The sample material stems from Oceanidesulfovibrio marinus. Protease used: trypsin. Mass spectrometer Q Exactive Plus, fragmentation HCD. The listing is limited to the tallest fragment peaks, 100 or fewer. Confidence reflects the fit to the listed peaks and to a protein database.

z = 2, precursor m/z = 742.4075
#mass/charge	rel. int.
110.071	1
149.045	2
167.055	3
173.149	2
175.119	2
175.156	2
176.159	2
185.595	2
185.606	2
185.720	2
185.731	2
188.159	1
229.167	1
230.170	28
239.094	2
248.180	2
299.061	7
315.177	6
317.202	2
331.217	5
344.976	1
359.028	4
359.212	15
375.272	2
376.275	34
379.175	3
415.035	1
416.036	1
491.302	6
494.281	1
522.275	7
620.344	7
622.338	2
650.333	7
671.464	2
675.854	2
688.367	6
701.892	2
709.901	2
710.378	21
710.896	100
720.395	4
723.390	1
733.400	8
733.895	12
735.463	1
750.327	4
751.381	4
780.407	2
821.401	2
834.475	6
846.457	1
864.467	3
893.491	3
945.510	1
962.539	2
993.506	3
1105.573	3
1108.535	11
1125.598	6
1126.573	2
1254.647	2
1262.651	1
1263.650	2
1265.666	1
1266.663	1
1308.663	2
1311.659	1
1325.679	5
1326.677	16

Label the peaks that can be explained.
intact tag (230.170), a1 (331.217), b1 (359.212), y1 (376.275), a2 (494.281), b2 (522.275), a3 (622.338), b3 (650.333), precursor-H2O++ (733.400), precursor-NH3++ (733.895), y5 (834.475), y6-NH3 (945.510), y6 (962.539), b7 (1108.535), y7 (1125.598)

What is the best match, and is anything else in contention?
#1 [+229.1629]-EYQIAC[+57.0215]NK[+229.1629] | very likely

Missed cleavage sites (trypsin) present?
There are none.